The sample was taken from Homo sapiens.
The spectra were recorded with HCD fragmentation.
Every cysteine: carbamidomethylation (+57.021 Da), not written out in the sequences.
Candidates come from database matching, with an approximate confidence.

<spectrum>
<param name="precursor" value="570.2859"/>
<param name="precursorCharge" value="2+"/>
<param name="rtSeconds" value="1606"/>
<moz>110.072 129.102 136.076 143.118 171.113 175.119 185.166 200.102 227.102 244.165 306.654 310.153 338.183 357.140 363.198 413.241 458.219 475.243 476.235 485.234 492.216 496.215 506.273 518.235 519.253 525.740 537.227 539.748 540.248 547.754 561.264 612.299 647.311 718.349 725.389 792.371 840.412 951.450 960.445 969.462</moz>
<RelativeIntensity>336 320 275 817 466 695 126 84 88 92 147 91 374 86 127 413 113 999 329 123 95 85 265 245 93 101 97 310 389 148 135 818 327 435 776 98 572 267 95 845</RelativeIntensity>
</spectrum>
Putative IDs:
1. AVEDLHHYR 0.99
PTMs: none
Calculated monoisotopic mass: 1138.5520 Da
Error: +4.6 ppm
Explained intensity: 66%
Source protein: Phosphatidylserine decarboxylase proenzyme, mitochondrial (PISD, Q9UG56)
Location: 155-163
Taxon: Homo sapiens
Neutral mass: 1138.557 Da
Stretches of unproven order: A1-V2
Peak labels: 110.072: immonium H; 136.076: immonium Y; 143.118: a2; 171.113: b2; 175.119: y1; 306.654: y4²⁺; 338.183: y2; 363.198: y5²⁺; 458.219: y3-NH3; 475.243: y3; 485.234: y7²⁺; 612.299: y4; 647.311: b6-H2O; 725.389: y5; 840.412: y6; 951.450: y7-H2O; 969.462: y7